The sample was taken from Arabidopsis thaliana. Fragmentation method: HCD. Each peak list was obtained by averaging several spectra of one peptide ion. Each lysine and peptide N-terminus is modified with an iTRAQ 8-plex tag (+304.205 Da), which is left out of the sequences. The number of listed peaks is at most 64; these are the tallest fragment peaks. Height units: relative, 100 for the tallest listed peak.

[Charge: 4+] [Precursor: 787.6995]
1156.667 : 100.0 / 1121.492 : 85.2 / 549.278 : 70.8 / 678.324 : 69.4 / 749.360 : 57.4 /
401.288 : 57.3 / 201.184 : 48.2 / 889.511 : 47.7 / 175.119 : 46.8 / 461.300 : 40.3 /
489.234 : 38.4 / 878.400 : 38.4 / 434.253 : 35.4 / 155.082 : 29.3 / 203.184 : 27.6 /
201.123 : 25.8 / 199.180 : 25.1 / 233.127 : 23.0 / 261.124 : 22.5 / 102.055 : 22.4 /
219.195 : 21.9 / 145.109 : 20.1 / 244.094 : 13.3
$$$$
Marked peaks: imm. E 102.055, int(PG) 155.082, y1 175.119, int(PY-28) 233.127, int(GAD) 244.094, int(PY) 261.124, y3 401.288, b1 434.253, int(PYLD) 489.234, b2 549.278, b3 678.324, b4 749.360, b5 878.400, y7 889.511, b8 1121.492, y10 1156.667
Candidate: EDEAEGADILLVKPGLPYLDIIR
Est. probability: 0.90
PTMs: only the fixed ones | Elemental formula: C129[13C]14H235N33[15N]2O43 | Matched intensity: 78% | Residues whose order the peaks leave open: G6-D8, I9-K13, P14-L16, P17-D20